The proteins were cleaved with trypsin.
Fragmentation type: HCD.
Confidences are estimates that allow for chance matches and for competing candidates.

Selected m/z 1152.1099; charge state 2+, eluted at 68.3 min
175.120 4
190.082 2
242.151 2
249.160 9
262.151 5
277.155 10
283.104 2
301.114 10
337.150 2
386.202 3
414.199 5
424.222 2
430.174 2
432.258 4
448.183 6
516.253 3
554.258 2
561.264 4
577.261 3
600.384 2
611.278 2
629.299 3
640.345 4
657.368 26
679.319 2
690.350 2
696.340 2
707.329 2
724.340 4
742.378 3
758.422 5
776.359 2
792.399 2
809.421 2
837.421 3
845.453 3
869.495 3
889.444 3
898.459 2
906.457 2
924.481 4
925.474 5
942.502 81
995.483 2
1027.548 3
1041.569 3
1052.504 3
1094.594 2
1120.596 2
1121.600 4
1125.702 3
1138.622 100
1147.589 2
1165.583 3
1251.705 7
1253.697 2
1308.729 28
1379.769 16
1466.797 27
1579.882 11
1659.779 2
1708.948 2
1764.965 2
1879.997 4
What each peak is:
175.120 y1 +R
262.151 y2 +S
432.258 y4 +GI
657.368 y6 +PQ
758.422 y7 +T
845.453 y8 +S
942.502 y9 +P
1041.569 y10 +V
1138.622 y11 +P
1251.705 y12 +L
1308.729 y13 +G
1379.769 y14 +A
1466.797 y15 +S
1579.882 y16 +L
1764.965 y18 +GQ
1879.997 y19 +N[+0.9840]
277.155 b2 +YL
424.222 b3 +F
837.421 b7
995.483 b9 +SA
1052.504 b10 +G
1165.583 b11 +L
640.345 y6-NH3
925.474 y9-NH3
1121.600 y11-NH3
1147.589 b11-H2O
249.160 a2
809.421 a7
242.151 internal QL
301.114 internal N[+0.9840]GQ
386.202 internal GQLS
414.199 internal N[+0.9840]GQL
448.183 internal FN[+0.9840]GQ
First choice: YLFN[+0.9840]GQLSAGLPVPSTPQGISR
Confidence in the match: high, 98%
Next best: nothing close
Modified residues: deamidation on N4
Chemical formula: C104H163N27O32
Theoretical neutral mass: 2302.1957 Da
Intensity explained: 84%
Residues the ladder does not order: Y1-L2, G5-Q6, P17-Q18, G19-I20